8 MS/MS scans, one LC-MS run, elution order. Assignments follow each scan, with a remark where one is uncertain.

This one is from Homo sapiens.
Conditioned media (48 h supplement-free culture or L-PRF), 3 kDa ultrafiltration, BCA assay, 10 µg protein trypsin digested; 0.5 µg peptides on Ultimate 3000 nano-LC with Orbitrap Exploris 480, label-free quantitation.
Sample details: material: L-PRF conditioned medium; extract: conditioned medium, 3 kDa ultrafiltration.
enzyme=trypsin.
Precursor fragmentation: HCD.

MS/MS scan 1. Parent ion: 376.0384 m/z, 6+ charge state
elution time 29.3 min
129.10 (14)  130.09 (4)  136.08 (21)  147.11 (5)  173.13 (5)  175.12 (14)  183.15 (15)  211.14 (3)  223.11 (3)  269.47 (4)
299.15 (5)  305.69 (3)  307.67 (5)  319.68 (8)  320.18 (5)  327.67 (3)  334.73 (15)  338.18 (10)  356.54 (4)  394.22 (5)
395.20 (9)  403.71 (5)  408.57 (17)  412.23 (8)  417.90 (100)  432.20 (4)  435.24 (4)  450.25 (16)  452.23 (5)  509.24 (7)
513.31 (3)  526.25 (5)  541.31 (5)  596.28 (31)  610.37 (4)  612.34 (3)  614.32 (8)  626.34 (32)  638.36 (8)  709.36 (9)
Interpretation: KREEAPSLRP(ox)APPPISGGGYR
Match confidence: 35%
Could also be: KREEAP(ox)SLRPAPPPISGGGYR, 35%; none of these, 30%
Assigned peaks (first sequence):
136.08  immonium Y
175.12  y1
183.15  int. PI-CO
211.14  int. PI
299.15  b5-NH3^2
307.67  b5^2
338.18  y2
356.54  b9^3
394.22  b10^3
395.20  y3
403.71  y8^2
417.90  b11^3
450.25  b12^3
452.23  y4
509.24  y5
526.25  b4-NH3
596.28  y6
614.32  b5
626.34  b11^2
638.36  int. PSLRP(ox)A
709.36  y7

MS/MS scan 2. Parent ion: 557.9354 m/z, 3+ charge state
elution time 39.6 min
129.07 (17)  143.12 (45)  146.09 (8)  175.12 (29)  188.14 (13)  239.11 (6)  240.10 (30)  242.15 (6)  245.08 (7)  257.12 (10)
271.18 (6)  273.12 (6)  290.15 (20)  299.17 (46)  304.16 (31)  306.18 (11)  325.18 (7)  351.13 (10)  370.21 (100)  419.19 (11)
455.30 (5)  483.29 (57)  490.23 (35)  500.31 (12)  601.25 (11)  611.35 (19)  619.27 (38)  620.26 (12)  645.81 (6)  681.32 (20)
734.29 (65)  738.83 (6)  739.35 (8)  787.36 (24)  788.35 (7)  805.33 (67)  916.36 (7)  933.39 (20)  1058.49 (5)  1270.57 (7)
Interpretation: (cam)-IQALQQQADEAEDR
Match confidence: 75%
Could also be: none of these, 25%
Assigned peaks:
143.12  a1
175.12  y1
242.15  int. LQ
245.08  int. DE
257.12  int. QQ
271.18  a2
273.12  y2-NH3
290.15  y2
299.17  b2
370.21  b3
419.19  y3
455.30  a4
483.29  b4
490.23  y4
601.25  y5-H2O
611.35  b5
619.27  y5
734.29  y6
805.33  y7
916.36  y8-NH3
933.39  y8

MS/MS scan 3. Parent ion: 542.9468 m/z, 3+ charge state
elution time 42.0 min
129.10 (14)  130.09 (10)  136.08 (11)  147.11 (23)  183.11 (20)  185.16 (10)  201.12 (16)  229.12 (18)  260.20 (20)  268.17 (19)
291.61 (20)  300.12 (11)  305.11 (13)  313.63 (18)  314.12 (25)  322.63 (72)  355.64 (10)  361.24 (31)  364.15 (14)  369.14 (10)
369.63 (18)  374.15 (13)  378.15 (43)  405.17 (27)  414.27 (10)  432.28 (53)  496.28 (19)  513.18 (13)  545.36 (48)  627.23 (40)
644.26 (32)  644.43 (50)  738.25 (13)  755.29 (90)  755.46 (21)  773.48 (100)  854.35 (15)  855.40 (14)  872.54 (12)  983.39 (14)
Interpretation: (cam)-GTHC(cam)NQVEVIATLK
Match confidence: 40%
Could also be: GTH(cam)C(cam)NQVEVIATLK, 30%; none of these, 30%
Assigned peaks (first sequence):
129.10  y1-H2O
130.09  y1-NH3
147.11  y1
201.12  int. VE-CO
229.12  int. VE
260.20  y2
305.11  b5-H2O^2
314.12  b5^2
361.24  y3
369.14  b6-H2O^2
369.63  b6-NH3^2
378.15  b6^2
414.27  y4-H2O
432.28  y4
513.18  b4
545.36  y5
627.23  b5
644.43  y6
738.25  b6-NH3
755.29  b6
755.46  y7-H2O
773.48  y7
854.35  b7
872.54  y8
983.39  b8

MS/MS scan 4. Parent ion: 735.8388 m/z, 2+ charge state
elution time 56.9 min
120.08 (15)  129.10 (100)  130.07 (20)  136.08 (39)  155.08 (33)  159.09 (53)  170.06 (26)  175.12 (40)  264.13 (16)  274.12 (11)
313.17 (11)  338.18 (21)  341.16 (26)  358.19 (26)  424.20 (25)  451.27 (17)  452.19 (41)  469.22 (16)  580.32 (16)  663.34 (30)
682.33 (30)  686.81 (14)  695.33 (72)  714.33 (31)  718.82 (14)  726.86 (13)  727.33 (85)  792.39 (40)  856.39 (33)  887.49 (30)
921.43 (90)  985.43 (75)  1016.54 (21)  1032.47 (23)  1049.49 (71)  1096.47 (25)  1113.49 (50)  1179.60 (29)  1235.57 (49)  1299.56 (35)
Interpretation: (carb)-KWQEEM(ox)ELYR
Match confidence: 90%
Could also be: none
Modified residues: carbamylation on the N-terminus and oxidation on M6; Calculated monoisotopic mass: 1469.6609 Da; Precursor mass error: +1.4 ppm; Matched intensity: 58%; Protein match: Apolipoprotein A-I (APOA1, P02647); Species: Homo sapiens; Order not fixed by the main ion series: E5-E7
Assigned peaks:
136.08  immonium Y
159.09  immonium W
175.12  y1
338.18  y2
341.16  b2-NH3
358.19  b2
451.27  y3
469.22  b3-NH3
663.34  y5-CH4SO
727.33  parent-NH3^2
792.39  y6-CH4SO
856.39  y6
921.43  y7-CH4SO
985.43  y7
1049.49  y8-CH4SO
1096.47  y8-NH3
1113.49  y8
1235.57  y9-CH4SO
1299.56  y9

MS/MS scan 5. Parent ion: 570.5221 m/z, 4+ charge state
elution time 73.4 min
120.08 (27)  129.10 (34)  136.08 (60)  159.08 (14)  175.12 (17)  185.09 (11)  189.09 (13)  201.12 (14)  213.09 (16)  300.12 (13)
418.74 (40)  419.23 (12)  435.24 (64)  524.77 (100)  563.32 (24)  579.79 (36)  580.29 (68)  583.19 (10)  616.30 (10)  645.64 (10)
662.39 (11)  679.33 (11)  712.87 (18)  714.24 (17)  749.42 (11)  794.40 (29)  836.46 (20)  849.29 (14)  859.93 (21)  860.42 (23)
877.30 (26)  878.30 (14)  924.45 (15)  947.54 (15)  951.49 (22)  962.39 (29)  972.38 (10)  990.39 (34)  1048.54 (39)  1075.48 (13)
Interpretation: GGETSEMYLIQPDSSVKPYR with a sodium ion in place of a proton (+21.982 Da); the site is not settled
Match confidence: 90%
Could also be: none
Protein match: Fibrinogen beta chain (FGB, P02675); Species: Homo sapiens
Assigned peaks:
136.08  immonium Y
175.12  y1
185.09  int. PD-CO
189.09  int. TS
213.09  int. PD
300.12  int. PDS
418.74  y7^2
435.24  y3
524.77  y9^2
563.32  y4
579.79  y10-H2O^2
580.29  y10-NH3^2
583.19  b6
645.64  y16^3
662.39  y5
679.33  y17^3
714.24  b7
749.42  y6
836.46  y7
877.30  b8
924.45  y15^2
951.49  y8
962.39  a9
972.38  b9-H2O
990.39  b9
1048.54  y9

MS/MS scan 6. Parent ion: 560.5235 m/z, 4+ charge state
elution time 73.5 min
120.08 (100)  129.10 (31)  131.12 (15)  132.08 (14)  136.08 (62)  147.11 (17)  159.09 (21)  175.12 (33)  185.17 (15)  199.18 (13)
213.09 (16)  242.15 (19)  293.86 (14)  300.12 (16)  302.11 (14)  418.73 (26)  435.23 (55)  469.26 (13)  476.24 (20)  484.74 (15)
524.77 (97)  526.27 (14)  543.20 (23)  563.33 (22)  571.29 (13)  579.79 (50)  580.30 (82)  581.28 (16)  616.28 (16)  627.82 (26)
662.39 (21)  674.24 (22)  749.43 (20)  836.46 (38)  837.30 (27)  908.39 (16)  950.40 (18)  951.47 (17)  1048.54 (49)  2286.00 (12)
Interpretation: GGET(-h2o)SEMYLIQPDSSVKPYR
Match confidence: 35%
Could also be: GGETS(-h2o)EMYLIQPDSSVKPYR, 25%; GGE(-h2o)TSEMYLIQPDSSVKPYR, 15%; GGETSE(-h2o)MYLIQPDSSVKPYR, 15%; none of these, 10%
Protein match: Fibrinogen beta chain (FGB, P02675); Species: Homo sapiens
Assigned peaks (first sequence):
136.08  immonium Y
175.12  y1
213.09  int. ET(-h2o)
242.15  int. IQ
300.12  int. ET(-h2o)S
418.73  y7^2
435.23  y3
476.24  y8^2
524.77  y9^2
543.20  b6
563.33  y4
579.79  y10-H2O^2
580.30  y10-NH3^2
662.39  y5
674.24  b7
749.43  y6
836.46  y7
837.30  b8
950.40  b9
951.47  b18^2
1048.54  y9

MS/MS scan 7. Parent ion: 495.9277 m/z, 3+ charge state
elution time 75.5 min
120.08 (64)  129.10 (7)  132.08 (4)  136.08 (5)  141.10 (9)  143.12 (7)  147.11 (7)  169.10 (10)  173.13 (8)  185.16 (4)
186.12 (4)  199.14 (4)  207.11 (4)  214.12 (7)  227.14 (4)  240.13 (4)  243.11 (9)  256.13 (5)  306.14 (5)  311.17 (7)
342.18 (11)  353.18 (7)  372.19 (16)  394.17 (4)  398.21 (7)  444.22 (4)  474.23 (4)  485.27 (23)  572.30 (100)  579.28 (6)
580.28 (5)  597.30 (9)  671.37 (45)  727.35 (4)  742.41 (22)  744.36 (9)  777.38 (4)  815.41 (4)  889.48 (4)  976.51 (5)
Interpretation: VNQPASFAVSLN(-nh3)GAK
Match confidence: 70%
Could also be: none of these, 30%
Assigned peaks:
120.08  immonium F
129.10  y1-H2O
141.10  int. PA-CO
147.11  y1
169.10  int. PA
186.12  a2
214.12  b2
243.11  int. NQ
256.13  int. PAS
306.14  int. ASF
342.18  b3
372.19  y4
474.23  int. PASFA
485.27  y5
572.30  y6
579.28  b6-H2O
580.28  b6-NH3
597.30  b6
671.37  y7
727.35  b7-NH3
742.41  y8
744.36  b7
815.41  b8
889.48  y9
976.51  y10

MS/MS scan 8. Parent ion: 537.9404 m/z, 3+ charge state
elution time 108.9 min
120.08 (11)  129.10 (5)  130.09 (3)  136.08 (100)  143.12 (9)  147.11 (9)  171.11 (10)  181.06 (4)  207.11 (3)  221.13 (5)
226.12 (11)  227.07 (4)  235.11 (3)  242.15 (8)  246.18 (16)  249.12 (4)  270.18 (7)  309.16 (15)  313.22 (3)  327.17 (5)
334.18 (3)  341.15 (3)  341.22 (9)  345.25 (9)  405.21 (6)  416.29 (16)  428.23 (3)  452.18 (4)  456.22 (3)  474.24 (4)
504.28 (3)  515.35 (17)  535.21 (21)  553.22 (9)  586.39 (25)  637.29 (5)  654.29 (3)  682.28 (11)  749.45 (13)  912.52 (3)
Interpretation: (pyro)-EDPQTFYYAVAVVK
Match confidence: 70%
Could also be: none of these, 30%
Assigned peaks:
120.08  immonium F
129.10  y1-H2O
130.09  y1-NH3
136.08  immonium Y
143.12  int. AV-CO
147.11  y1
171.11  int. AV
207.11  int. YA-CO
221.13  int. TF-CO
226.12  int. PQ
227.07  b2
235.11  int. YA
242.15  int. AVA
246.18  y2
249.12  int. TF
270.18  int. VAV
309.16  int. PQT-H2O
327.17  int. PQT
334.18  int. YAV
341.15  int. DPQ
341.22  int. AVAV
345.25  y3
405.21  int. YAVA
416.29  y4
452.18  b4
474.24  int. PQTF
515.35  y5
535.21  b5-H2O
553.22  b5
586.39  y6
637.29  int. PQTFY
682.28  b6-H2O
749.45  y7
912.52  y8